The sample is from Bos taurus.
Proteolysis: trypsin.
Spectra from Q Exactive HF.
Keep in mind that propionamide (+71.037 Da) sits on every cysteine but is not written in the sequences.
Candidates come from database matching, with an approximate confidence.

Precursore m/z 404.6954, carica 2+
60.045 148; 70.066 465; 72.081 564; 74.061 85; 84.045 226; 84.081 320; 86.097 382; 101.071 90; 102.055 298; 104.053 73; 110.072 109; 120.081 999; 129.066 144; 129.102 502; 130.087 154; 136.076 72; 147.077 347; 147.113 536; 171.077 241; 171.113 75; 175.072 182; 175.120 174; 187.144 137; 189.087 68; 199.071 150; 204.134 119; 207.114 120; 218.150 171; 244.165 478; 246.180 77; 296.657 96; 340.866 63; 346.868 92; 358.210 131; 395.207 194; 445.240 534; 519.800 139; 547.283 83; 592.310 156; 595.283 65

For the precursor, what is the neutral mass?
807.376 Da, from (m/z − 1.00728) × 2.

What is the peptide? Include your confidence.
ESFSNPK
How sure: 98%

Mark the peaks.
immonium F: 120.081
y_1: 147.113
y_4: 445.240
y_1-H2O: 129.102
y_2: 244.165
immonium P: 70.066
immonium K-NH3: 84.081
a_1: 102.055
immonium E-H2O: 84.045
y_5: 592.310
y_1-NH3: 130.087
b_2-H2O: 199.071
immonium S: 60.045
y_3: 358.210
y_5^2+: 296.657
a_2: 189.087